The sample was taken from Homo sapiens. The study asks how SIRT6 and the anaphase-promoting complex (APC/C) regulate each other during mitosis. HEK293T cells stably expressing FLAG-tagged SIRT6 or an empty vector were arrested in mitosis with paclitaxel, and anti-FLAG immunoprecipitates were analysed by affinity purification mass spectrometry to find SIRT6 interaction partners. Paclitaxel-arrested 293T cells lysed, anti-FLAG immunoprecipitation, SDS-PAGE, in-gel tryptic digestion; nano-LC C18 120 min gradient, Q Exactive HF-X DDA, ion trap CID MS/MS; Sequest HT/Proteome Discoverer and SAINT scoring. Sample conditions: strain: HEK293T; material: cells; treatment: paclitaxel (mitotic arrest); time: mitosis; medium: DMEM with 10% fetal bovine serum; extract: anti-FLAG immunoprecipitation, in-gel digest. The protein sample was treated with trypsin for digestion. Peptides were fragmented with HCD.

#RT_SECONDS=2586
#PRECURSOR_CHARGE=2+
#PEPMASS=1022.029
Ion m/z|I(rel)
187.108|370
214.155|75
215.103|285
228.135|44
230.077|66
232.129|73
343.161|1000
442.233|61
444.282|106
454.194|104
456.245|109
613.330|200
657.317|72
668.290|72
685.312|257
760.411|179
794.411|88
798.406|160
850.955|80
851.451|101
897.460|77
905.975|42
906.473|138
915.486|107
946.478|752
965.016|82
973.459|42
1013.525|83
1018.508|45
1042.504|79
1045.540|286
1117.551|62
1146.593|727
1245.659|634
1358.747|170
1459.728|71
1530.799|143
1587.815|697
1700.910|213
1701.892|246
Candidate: DVQIGD[+57.0215]IVTVGEC[+57.0215]RPLSK [probable, 90%]
Chemical formula: C86H147N25O30S
Calculated monoisotopic mass: 2042.0466 Da
Share of listed intensity explained: 86%
Bonds covered: 11 of 17
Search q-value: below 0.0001
Species: Homo sapiens
Neutral mass: 2042.043 Da
Order taken from the database: D1-V2, G11-E12, C13-R14, P15-K18
Labelled peaks:
444.282: y4
760.411: y6
946.478: y8
1045.540: y9
1146.593: y10
1245.659: y11
1358.747: y12
1530.799: y13
1587.815: y14
794.411: y14^2
1700.910: y15
850.955: y15^2
215.103: b2
343.161: b3
456.245: b4
685.312: b6
798.406: b7
897.460: b8
905.975: y16-H2O^2
906.473: y16-NH3^2
668.290: b6-NH3
187.108: a2
657.317: a6
1013.525: precursor-NH3^2
228.135: internal VQ
230.077: internal GD[+57.0215]
442.233: internal GD[+57.0215]IV
851.451: y15^2 isotope